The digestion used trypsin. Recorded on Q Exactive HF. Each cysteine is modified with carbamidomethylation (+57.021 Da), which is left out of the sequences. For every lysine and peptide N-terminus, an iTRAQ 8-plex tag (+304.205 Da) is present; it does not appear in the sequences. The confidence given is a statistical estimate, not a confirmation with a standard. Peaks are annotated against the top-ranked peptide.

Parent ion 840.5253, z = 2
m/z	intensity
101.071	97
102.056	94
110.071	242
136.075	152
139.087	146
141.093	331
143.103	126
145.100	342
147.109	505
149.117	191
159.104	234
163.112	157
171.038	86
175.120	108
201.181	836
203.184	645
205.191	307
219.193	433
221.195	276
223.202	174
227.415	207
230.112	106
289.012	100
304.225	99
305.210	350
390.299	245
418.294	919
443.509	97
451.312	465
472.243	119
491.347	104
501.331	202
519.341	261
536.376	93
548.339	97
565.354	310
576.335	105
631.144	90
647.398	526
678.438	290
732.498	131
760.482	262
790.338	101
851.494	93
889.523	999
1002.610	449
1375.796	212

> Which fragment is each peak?
451.312 → y1 +K
565.354 → y2 +N
678.438 → y3 +I
418.294 → b1 +L
519.341 → b2 +T
647.398 → b3 +Q
760.482 → b4 +L
889.523 → b5 +E
1002.610 → b6 +L
501.331 → b2-H2O
390.299 → a1
491.347 → a2
230.112 → int(TQ)
101.071 → Q immonium
305.210 → intact tag

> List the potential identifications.
LTQLELINK - 0.99

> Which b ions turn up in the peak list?
b1, b2, b3, b4, b5 and b6.